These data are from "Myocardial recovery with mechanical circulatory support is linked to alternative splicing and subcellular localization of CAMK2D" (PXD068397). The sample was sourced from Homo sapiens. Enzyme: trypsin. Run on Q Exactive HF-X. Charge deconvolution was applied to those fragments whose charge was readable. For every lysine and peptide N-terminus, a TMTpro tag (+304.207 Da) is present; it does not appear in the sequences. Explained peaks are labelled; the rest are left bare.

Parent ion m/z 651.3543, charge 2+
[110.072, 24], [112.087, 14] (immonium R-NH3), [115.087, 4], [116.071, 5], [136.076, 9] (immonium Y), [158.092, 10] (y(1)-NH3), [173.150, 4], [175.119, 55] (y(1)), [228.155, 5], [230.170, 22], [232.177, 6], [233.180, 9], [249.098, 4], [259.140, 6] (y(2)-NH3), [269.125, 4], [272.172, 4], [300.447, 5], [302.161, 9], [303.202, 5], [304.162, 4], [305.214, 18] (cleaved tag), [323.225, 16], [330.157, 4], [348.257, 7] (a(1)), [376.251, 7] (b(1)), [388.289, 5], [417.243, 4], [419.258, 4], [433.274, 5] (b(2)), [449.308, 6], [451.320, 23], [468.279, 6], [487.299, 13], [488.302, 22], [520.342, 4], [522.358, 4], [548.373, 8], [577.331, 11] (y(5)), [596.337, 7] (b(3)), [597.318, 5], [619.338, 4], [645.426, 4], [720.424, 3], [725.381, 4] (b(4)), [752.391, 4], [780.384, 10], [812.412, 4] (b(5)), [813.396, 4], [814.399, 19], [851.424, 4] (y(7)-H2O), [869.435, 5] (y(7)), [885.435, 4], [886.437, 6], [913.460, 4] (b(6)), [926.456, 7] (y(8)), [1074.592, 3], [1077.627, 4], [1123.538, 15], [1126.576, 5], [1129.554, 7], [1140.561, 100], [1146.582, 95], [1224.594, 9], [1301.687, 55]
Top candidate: AGYQ[Deamidated]STLTR (confidence 98%)
Chemical formula: C50[13C]7H93N13[15N]2O19 | Calculated monoisotopic mass: 1300.6948 Da | Precursor mass error: -0.6 ppm | Matched intensity: 23% | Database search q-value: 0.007 | Protein's organism: Homo sapiens | Measured neutral mass: 1300.694 Da | Order not fixed by the main ion series: L7-T8